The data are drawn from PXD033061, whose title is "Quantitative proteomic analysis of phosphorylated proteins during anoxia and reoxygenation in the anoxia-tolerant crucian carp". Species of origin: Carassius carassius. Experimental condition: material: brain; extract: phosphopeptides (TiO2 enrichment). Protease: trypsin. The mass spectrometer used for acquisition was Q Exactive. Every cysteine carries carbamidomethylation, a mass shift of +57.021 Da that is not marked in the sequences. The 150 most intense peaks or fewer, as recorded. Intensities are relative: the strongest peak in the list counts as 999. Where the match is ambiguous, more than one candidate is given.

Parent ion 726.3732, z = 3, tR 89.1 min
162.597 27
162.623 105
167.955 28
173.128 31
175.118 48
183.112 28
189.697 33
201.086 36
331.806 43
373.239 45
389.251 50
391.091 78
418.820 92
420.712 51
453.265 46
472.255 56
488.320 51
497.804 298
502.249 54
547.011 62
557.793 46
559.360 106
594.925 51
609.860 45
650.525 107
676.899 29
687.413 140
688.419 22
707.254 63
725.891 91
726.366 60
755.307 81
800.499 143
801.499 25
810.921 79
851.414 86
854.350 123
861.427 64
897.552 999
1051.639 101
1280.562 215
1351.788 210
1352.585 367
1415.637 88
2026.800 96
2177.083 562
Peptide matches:
* N[+0.9840]CDVHKLEEGPPLQAVLTR [0.98]
Modifications: deamidation on N1 | Theoretical neutral mass: 2176.0947 Da | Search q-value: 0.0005 | Protein: Pyruvate dehydrogenase E1 component subunit alpha (LOC113048780, A0A6P6K2V7) | Residues: 50-68 | Observed mass: 2176.098 Da
Peak annotations:
  175.118 y1
  389.251 y3
  391.091 b3
  488.320 y4
  497.804 y9++
  559.360 y5
  687.413 y6
  688.419 y6 iso1
  755.307 b6
  800.499 y7
  801.499 y7 iso1
  897.552 y8
  1051.639 y10
  1280.562 b11